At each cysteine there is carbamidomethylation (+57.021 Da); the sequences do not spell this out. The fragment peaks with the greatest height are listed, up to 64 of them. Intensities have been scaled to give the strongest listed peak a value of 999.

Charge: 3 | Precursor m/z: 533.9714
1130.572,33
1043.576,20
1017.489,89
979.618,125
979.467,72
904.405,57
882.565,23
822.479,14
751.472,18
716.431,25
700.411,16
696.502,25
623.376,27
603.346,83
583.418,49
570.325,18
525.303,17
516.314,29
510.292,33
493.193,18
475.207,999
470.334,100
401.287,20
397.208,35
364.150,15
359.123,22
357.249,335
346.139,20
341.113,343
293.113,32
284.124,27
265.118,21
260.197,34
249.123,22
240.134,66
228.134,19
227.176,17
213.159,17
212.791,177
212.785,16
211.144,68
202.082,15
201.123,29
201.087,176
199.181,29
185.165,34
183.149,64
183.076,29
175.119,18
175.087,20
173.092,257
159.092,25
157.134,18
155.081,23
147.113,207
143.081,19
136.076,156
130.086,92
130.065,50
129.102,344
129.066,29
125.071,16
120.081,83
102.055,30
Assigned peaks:
102.06	imm E
129.10	y1-H2O+
130.09	y1-NH3+
136.08	imm Y
147.11	y1+
173.09	a2+
183.08	b2-H2O+
201.09	b2+
260.20	y2+
284.12	int. PAD
346.14	b3-H2O+
357.25	y3+
364.15	b3+
397.21	int. PADL
470.33	y4+
493.19	b4+
510.29	int. PADLI
583.42	y5+
623.38	int. PADLII
696.50	y6+
700.41	y12++
882.57	y8+
904.41	b8+
979.62	y9+
1017.49	b9+
1130.57	b10+
Putative peptide: (+26)-SSYEKPADLIIPIK [85%]
Modified residues: an acetaldehyde adduct on the N-terminus
Calculated mass: 1598.8920 Da
Precursor mass error: +0.3 ppm
Cleavages seen: 11 of 13
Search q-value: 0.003
Protein match: Peptide-N4-(N-acetyl-beta- glucosaminyl)asparagine amidase A-like (LOC104220039, A0A1U7W3D8)
Stretches of unproven order: S1-S2, A7-D8

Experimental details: The sample originates from Nicotiana benthamiana. The sample: material: leaf; extract: streptavidin-enriched biotinylated proteins; treatment: biotin labelling; method: Q Exactive HF, top7; pooled peak list. Proteolysis was carried out with trypsin. Processing: isotope clusters collapsed and converted to charge 1; other peaks left as measured.